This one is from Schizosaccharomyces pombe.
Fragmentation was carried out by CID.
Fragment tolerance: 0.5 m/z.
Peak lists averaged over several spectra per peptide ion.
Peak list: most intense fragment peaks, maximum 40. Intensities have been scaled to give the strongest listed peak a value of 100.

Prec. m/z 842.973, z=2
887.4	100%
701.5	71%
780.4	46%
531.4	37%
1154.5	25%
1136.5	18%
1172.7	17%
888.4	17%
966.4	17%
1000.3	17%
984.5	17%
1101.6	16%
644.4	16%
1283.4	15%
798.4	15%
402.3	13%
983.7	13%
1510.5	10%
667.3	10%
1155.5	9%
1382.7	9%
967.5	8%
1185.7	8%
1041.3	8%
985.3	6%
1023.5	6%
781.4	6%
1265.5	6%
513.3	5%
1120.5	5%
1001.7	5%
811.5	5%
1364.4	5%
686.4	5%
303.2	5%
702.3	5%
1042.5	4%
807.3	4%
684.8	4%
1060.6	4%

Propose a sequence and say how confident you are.
- ALSQLATIWGLEVQR (99%)

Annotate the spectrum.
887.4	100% [y_7+]
701.5	71% [y_6+]
780.4	46% [b_8-H2O+]
531.4	37% [y_4+]
1154.5	25% [b_11+]
1136.5	18% [b_11-H2O+]
1172.7	17% [y_10+]
888.4	17% [y_7+ isotope]
966.4	17% [b_9-H2O+]
1000.3	17% [y_8+]
984.5	17% [b_9+]
1101.6	16% [y_9+]
644.4	16% [y_5+]
1283.4	15% [b_12+]
798.4	15% [b_8+]
402.3	13% [y_3+]
983.7	13% [?]
1510.5	10% [?]
667.3	10% [b_7-H2O+]
1155.5	9% [b_11+ isotope]
1382.7	9% [b_13+]
967.5	8% [?]
1185.7	8% [?]
1041.3	8% [b_10+]
985.3	6% [?]
1023.5	6% [b_10-H2O+]
781.4	6% [?]
1265.5	6% [b_12-H2O+]
513.3	5% [?]
1120.5	5% [?]
1001.7	5% [?]
811.5	5% [?]
1364.4	5% [?]
686.4	5% [?]
303.2	5% [y_2+]
702.3	5% [?]
1042.5	4% [b_10+ isotope]
807.3	4% [y_14++]
684.8	4% [?]
1060.6	4% [?]